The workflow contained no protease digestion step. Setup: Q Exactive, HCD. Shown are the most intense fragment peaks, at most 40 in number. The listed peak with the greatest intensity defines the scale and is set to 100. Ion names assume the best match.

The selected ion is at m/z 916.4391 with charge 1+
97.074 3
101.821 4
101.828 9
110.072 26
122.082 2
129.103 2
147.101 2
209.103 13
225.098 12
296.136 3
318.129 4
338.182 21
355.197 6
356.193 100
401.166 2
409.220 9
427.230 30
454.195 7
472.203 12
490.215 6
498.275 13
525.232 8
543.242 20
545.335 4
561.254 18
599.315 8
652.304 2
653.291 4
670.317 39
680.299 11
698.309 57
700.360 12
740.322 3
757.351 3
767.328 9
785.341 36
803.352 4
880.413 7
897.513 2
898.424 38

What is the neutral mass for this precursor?
The calculation (m/z − 1.00728) × 1 returns 915.432 Da.

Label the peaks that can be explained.
  356.193 y3 +HSL
  427.230 y4 +A
  599.315 y6 +TA
  700.360 y7 +T
  318.129 b3 +SET
  490.215 b5 +TA
  561.254 b6 +A
  698.309 b7 +H
  785.341 b8 +S
  338.182 y3-H2O
  409.220 y4-H2O
  401.166 b4-H2O
  472.203 b5-H2O
  543.242 b6-H2O
  680.299 b7-H2O
  767.328 b8-H2O
  670.317 a7
  757.351 a8
  898.424 prec-H2O
  209.103 AH internal
  225.098 HS internal
  296.136 AHS internal
  110.072 imm. H

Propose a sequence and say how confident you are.
SETTAAHSL
P(correct): 99%

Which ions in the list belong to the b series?
b3, b5, b6, b7 and b8.

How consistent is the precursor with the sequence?
Computed m/z 916.4371, giving +2.2 ppm error.

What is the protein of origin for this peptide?
Serine/threonine-protein kinase Nek6 (NEK6, Q9HC98), residues 199 to 207.

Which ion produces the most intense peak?
m/z: 356.193 | Ion: y3 | Description: the last 3 residues (HSL), charge 1+